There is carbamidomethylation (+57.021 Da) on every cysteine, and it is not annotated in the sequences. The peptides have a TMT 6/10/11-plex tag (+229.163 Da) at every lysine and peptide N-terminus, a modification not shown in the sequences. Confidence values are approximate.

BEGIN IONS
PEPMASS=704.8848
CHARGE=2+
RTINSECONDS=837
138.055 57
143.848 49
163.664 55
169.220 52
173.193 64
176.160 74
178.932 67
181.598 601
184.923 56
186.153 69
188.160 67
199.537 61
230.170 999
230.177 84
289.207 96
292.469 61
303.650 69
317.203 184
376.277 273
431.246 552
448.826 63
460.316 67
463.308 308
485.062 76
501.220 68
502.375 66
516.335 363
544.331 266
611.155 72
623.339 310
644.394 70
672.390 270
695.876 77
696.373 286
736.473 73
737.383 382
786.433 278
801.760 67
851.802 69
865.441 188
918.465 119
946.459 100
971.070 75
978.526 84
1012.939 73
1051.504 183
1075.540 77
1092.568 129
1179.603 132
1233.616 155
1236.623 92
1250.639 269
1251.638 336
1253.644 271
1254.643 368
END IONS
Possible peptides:
* SNLQNCSK - 99%
Mods: only the fixed ones | Chemical formula: C52[13C]8H103N15[15N]2O19S | Mass error: +0.3 ppm | Bonds covered: 7 of 7 | Protein's organism: Rattus norvegicus | Measured neutral mass: 1407.755 Da | Residues whose order the peaks leave open: none
Marked peaks:
tag ion: 230.170
a1: 289.207
b1: 317.203
y1: 376.277
b2: 431.246
y2: 463.308
a3: 516.335
b3: 544.331
y3: 623.339
a4: 644.394
b4: 672.390
p-H2O^2: 695.876
p-NH3^2: 696.373
y4: 737.383
b5: 786.433
y5: 865.441
a6: 918.465
b6: 946.459
y6: 978.526
y7-NH3: 1075.540
y7: 1092.568

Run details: The specimen is from Rattus norvegicus. Recorded for this sample: material: whole brain. Proteins were digested with trypsin. Acquisition: HCD on Orbitrap Fusion.